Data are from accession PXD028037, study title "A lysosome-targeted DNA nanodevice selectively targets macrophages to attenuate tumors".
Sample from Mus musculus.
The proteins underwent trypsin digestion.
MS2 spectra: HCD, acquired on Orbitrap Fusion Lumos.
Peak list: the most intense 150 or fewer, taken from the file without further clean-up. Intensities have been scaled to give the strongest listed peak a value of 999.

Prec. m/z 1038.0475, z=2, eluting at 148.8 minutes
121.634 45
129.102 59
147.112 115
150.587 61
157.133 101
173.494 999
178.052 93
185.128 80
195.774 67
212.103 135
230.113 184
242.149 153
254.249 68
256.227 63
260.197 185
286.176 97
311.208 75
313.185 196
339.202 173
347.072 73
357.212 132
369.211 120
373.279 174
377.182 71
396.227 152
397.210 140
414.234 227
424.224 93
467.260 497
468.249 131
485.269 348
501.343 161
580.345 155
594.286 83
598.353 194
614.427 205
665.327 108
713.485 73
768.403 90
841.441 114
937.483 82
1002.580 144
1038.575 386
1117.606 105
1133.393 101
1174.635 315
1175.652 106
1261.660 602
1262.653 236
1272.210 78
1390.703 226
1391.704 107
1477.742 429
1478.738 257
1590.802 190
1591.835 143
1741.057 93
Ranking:
1) ALQTALSESGDSSDVLQILK - 99%
Molecular formula: C88H151N23O34
Theoretical neutral mass: 2074.0794 Da
Error: +0.5 ppm
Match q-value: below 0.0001
Neutral mass: 2074.080 Da
Order not fixed by the main ion series: A1-L2, S12-D14
Matched peaks: 129.102 is y(1)-H2O; 147.112 is y(1); 157.133 is a(2); 185.128 is b(2); 212.103 is QT-H2O internal; 230.113 is QT internal; 242.149 is LQ internal; 260.197 is y(2); 286.176 is TAL internal; 313.185 is b(3); 373.279 is y(3); 396.227 is b(4)-H2O; 397.210 is b(4)-NH3; 414.234 is b(4); 467.260 is b(5)-H2O; 468.249 is b(5)-NH3; 485.269 is b(5); 501.343 is y(4); 580.345 is b(6)-H2O; 598.353 is b(6); 614.427 is y(5); 713.485 is y(6); 937.483 is y(18)-NH3++; 1002.580 is y(9); 1117.606 is y(10); 1174.635 is y(11); 1261.660 is y(12); 1262.653 is y(12) M+1; 1390.703 is y(13); 1391.704 is y(13) M+1; 1477.742 is y(14); 1478.738 is y(14) M+1; 1590.802 is y(15)